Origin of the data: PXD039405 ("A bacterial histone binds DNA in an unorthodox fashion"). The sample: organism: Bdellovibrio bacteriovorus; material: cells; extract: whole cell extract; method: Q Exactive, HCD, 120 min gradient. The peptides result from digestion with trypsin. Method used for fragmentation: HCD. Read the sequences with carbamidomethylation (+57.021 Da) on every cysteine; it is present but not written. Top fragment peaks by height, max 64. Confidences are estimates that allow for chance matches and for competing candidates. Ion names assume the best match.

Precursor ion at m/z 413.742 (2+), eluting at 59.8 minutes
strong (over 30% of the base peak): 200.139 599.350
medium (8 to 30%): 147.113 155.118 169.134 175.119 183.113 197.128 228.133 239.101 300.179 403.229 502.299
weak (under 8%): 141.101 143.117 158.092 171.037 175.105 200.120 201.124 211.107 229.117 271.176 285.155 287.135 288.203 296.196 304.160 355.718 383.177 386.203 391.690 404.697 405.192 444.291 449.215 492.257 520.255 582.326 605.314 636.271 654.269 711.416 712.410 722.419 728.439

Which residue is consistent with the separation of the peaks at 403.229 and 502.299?
The two peaks differ by 99.070; this matches valine (V), residue mass 99.068.

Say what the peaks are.
175.119 (y1 +R) | 304.160 (y2 +E) | 403.229 (y3 +V) | 502.299 (y4 +V) | 599.350 (y5 +P) | 300.179 (y5++) | 228.133 (b2 +NL) | 158.092 (y1-NH3) | 287.135 (y2-NH3) | 386.203 (y3-NH3) | 582.326 (y5-NH3) | 211.107 (b2-NH3) | 200.139 (a2) | 169.134 (PV-CO internal) | 197.128 (PV internal) | 201.124 (VE-CO internal) | 229.117 (VE internal) | 296.196 (PVV internal)

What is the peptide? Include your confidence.
NLPVVER
Assignment confidence: 99%
Competing matches: none in contention

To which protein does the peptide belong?
branched-chain-amino-acid transaminase (B9G79_13015, A0A1Z3NAC8, Bdellovibrio bacteriovorus), residues 270 to 276.

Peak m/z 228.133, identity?
At m/z 228.133: b2, corresponding to the first 2 residues (NL), charge 1+.

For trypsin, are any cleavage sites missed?
None were missed.